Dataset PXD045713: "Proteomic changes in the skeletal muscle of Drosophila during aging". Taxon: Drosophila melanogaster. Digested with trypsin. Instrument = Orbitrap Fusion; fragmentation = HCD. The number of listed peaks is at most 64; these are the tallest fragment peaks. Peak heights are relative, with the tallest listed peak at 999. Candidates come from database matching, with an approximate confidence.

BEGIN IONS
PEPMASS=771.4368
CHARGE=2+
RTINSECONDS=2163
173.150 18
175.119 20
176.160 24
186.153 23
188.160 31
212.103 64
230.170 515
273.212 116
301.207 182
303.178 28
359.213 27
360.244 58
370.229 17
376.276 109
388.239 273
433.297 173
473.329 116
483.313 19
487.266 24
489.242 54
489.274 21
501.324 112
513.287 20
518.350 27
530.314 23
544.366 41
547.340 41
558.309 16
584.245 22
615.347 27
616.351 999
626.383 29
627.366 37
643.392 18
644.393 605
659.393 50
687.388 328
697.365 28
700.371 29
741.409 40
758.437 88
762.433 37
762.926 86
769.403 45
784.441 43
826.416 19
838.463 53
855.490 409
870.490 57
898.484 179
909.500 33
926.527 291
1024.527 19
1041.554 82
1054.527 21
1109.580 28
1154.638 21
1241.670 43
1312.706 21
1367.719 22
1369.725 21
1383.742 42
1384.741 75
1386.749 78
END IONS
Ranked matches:
* (+229.16)-ASIDAPNPNGK(+229.16) (secure)
Mass error: -1.6 ppm
Intensity explained: 86%
Bond coverage: 10 of 10
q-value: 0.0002
Fragment assignments: 376.276 = y1, 433.297 = y2, 547.340 = y3, 644.393 = y4, 758.437 = y5, 855.490 = y6, 926.527 = y7, 1041.554 = y8, 1154.638 = y9, 1241.670 = y10, 301.207 = b1, 388.239 = b2, 501.324 = b3, 616.351 = b4, 687.388 = b5, 784.441 = b6, 898.484 = b7, 1109.580 = b9, 530.314 = y3-17, 626.383 = y4-18, 627.366 = y4-17, 741.409 = y5-17, 838.463 = y6-17, 909.500 = y7-17, 1024.527 = y8-17, 370.229 = b2-18, 483.313 = b3-18, 273.212 = a1, 360.244 = a2, 473.329 = a3, 659.393 = a5, 870.490 = a7, 762.433 = prec-18(2+), 762.926 = prec-17(2+), 212.103 = internal PN, 230.170 = tag ion